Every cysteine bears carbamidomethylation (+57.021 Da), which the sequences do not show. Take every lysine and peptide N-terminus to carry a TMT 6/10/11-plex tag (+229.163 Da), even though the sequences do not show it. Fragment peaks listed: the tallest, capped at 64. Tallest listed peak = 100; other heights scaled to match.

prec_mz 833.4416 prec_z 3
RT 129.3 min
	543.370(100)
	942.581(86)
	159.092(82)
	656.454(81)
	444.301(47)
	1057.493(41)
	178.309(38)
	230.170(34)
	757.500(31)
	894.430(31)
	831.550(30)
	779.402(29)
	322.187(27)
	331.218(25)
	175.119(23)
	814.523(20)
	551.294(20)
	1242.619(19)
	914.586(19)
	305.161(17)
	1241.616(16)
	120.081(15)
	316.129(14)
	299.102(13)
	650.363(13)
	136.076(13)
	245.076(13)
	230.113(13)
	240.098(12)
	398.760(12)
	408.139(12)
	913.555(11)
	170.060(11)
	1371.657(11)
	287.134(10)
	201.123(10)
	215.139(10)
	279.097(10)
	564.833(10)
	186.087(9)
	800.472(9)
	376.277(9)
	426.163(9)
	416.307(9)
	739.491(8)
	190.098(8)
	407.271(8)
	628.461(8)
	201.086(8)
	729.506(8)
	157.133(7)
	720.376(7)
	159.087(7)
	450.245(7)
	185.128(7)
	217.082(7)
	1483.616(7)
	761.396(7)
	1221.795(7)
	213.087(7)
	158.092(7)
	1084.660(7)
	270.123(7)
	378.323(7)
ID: TLVLTGQWEALYDEVTQFR
Assignment confidence: secure, 99%
Next best: none close
Modified residues: only the fixed ones | Intensity explained: 80% | Cleavages seen: 16 of 18 | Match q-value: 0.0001 | Protein match: Deoxyribose-phosphate aldolase (Dera, Q91YP3) | Position in protein: 161-179 | Organism: Mus musculus | Measured neutral mass: 2497.303 Da | Residues the ladder does not order: W8-E9, A10-L11
Peak annotations:
mz,ion
120.08,immonium F
136.08,immonium Y
157.13,int. AL-CO
158.09,y1-NH3
159.09,immonium W
175.12,y1
185.13,int. AL
186.09,int. GQ
201.09,int. EA
201.12,int. VT
215.14,int. LT
217.08,int. DE-CO
230.11,int. TQ
230.17,cleaved tag
245.08,int. DE
279.10,int. YD
287.13,int. TGQ
305.16,y2-NH3
316.13,int. WE
322.19,y2
331.22,b1
408.14,int. YDE
416.31,a2
444.30,b2
450.25,y3
543.37,b3
551.29,y4
628.46,a4
650.36,y5
656.45,b4
729.51,a5
739.49,b5-H2O
757.50,b5
761.40,y6-H2O
779.40,y6
814.52,b6
894.43,y7
914.59,a7
942.58,b7
1057.49,y8
1241.62,y10
1242.62,y10 isotope

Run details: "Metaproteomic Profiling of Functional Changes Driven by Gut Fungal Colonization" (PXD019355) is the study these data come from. Sample from Mus musculus. Gnotobiotic mice were colonized with a bacterial consortium, a fungal consortium, both, or kept germ-free to study how gut fungi change the host proteome. Jejunal tissue was analysed with TMT 6-plex labelling, with several samples mixed in each run. Sample conditions: material: jejunal tissue. For digestion, trypsin was used. Spectra were recorded on Orbitrap Fusion Lumos using HCD fragmentation.